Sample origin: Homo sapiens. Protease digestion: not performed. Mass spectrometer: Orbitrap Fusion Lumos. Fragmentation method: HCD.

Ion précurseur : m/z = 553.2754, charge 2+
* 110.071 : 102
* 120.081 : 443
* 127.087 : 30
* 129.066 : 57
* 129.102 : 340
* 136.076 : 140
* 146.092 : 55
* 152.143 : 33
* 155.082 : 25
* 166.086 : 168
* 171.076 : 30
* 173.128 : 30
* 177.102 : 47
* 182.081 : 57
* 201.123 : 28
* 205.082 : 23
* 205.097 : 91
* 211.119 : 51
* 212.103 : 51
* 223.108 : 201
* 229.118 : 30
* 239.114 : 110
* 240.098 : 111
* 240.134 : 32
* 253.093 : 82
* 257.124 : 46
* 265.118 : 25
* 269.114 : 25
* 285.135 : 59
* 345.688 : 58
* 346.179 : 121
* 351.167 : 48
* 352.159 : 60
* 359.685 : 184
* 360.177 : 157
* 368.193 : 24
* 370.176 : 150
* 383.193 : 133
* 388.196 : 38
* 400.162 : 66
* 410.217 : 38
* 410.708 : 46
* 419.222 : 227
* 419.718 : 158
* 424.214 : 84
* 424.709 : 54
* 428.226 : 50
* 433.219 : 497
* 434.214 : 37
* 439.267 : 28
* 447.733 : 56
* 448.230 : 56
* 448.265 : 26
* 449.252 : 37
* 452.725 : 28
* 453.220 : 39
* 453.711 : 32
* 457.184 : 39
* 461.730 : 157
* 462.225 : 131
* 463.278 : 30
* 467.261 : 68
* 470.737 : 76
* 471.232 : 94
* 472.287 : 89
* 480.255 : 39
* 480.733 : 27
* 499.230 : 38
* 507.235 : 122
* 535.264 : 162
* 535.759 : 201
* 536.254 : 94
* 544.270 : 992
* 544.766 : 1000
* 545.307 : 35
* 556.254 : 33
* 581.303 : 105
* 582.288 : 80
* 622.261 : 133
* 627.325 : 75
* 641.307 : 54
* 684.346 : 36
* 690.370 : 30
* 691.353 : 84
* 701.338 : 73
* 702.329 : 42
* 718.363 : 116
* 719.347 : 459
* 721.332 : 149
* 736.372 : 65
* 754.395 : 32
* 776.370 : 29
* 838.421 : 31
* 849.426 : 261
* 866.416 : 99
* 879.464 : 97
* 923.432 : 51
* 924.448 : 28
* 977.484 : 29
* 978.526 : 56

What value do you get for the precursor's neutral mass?
1104.536 Da, where the mass equals 2 times (m/z − 1.00728).

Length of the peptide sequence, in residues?
It contains 9 residues.

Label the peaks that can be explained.
110.071 is immonium H | 120.081 is immonium F | 166.086 is y1 | 205.097 is y2-H2O | 223.108 is y2 | 239.114 is b2-H2O | 240.098 is b2-NH3 | 253.093 is int DH | 257.124 is b2 | 285.135 is int HF | 352.159 is y6-H2O++ | 359.685 is b6-H2O++ | 360.177 is b6-NH3++ | 368.193 is b3-NH3 | 370.176 is y3 | 400.162 is int DHF | 433.219 is b7-H2O++ | 457.184 is int DHFG | 461.730 is b8-H2O++ | 462.225 is b8-NH3++ | 467.261 is b4-NH3 | 470.737 is b8++ | 480.255 is int KVDH | 480.733 is y8-NH3++ | 499.230 is int VDHF | 507.235 is y4 | 544.270 is parent-H2O++ | 544.766 is parent-NH3++ | 581.303 is b5-H2O | 582.288 is b5-NH3 | 622.261 is y5 | 718.363 is b6-H2O | 719.347 is b6-NH3 | 721.332 is y6 | 736.372 is b6 | 849.426 is y7 | 866.416 is b7-NH3 | 923.432 is b8-NH3 | 977.484 is y8

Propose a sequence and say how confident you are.
QQKVDHFGF
Certainty: 0.99
Alternative assignments: none in contention

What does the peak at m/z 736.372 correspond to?
m/z 736.372 corresponds to b6, i.e. the first 6 residues (QQKVDH), charge 1+.

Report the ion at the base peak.
The identity of the m/z 544.766 peak is parent-NH3++: the whole peptide after loss of ammonia.

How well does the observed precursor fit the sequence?
The calculated m/z comes out at 553.2749, for an error of +0.9 ppm.